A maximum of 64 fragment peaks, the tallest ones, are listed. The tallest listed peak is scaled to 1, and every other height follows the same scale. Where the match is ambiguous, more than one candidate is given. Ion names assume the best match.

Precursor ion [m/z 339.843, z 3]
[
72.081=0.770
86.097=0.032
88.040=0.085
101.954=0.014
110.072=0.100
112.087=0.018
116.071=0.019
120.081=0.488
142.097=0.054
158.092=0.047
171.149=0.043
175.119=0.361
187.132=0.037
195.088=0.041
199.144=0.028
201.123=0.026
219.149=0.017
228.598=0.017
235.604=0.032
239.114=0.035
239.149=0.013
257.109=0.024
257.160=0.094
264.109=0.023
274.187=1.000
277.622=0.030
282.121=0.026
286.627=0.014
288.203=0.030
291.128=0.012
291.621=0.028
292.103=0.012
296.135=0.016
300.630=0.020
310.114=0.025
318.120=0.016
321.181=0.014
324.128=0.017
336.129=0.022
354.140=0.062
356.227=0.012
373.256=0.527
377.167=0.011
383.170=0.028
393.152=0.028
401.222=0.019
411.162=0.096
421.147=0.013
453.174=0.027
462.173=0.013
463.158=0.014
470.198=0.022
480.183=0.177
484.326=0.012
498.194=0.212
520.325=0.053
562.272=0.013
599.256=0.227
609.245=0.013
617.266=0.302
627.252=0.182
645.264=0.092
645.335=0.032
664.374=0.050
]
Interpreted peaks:
| m/z | ion |
|---|---|
| 274.187 | y2 |
| 72.081 | immonium V |
| 373.256 | y3 |
| 120.081 | immonium F |
| 175.119 | y1 |
| 617.266 | a6 |
| 498.194 | b5 |
| 627.252 | b6-H2O |
| 480.183 | b5-H2O |
| 110.072 | immonium H |
| 411.162 | b4 |
| 257.160 | y2-NH3 |
| 645.264 | b6 |
| 88.040 | a1 |
| 354.140 | b3 |
| 520.325 | y4 |
| 664.374 | y6 |
| 158.092 | y1-NH3 |
| 171.149 | internal-VV-CO |
| 195.088 | internal-HG |
| 187.132 | y3 2+ |
| 239.114 | internal-TH |
| 393.152 | b4-H2O |
| 383.170 | a4 |
| 199.144 | internal-VV |
| 282.121 | internal-HGS |
| 264.109 | internal-HGS-H2O |
| 336.129 | b3-H2O |
| 470.198 | a5 |
| 401.222 | y7 2+ |
| 112.087 | immonium R-NH3 |
| 296.135 | internal-THG |
| 356.227 | y3-NH3 |
Best match: DTHGSFVVR
Confidence in the match: 99%
Next best: none in contention
Modifications: none; Molecular formula: C44H68N14O14; Monoisotopic mass: 1016.5039 Da; Share of listed intensity explained: 86%; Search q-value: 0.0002; Measured neutral mass: 1016.507 Da

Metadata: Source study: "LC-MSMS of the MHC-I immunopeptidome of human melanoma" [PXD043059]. Sample source (organism): Homo sapiens. The sample: extract: MHC class I immunoprecipitated peptides. Measurement was carried out with no protease digestion. Data acquired on orbitrap.